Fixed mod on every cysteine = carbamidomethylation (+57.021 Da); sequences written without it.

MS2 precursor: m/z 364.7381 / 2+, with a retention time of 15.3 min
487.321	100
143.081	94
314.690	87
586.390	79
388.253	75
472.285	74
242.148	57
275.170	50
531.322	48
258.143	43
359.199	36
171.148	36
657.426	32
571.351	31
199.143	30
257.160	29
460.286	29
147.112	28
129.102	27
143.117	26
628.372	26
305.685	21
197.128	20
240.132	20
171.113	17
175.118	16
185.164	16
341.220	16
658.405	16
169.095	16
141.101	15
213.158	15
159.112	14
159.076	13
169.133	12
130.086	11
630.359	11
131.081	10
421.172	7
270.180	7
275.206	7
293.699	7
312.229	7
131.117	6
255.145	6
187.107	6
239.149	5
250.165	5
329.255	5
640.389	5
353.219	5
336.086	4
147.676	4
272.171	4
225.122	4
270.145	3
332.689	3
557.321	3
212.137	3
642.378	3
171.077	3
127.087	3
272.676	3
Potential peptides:
  AAVVIQK 0.99
PTMs: none
Precursor mass error: +3.3 ppm
Explained intensity: 56%
Cleavages seen: 6 of 6
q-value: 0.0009
Protein: Calponin-homology (CH) domain-containing protein (aspm-1, O17666)
Protein's organism: Caenorhabditis elegans
Precursor neutral mass: 727.462 Da
Labelled peaks:
129.102	y1-H2O
130.086	y1-NH3
143.081	b2
143.117	int AV-CO
147.112	y1
171.113	int AV
171.148	int VV-CO
185.164	int VI-CO
199.143	int VV
213.158	int VI
242.148	b3
257.160	y2-H2O
258.143	y2-NH3
270.180	int AVV
275.170	y2
293.699	y5++
341.220	b4
388.253	y3
487.321	y4
586.390	y5
657.426	y6

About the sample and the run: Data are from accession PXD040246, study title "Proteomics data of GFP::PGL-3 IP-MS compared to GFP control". The sample derives from Caenorhabditis elegans. Sample details: material: embryos; treatment: heat stress (26 °C); extract: GFP-Trap immunoprecipitation. Peptides were generated by digestion with trypsin. Mass spectrometer Orbitrap Exploris 480, fragmentation HCD.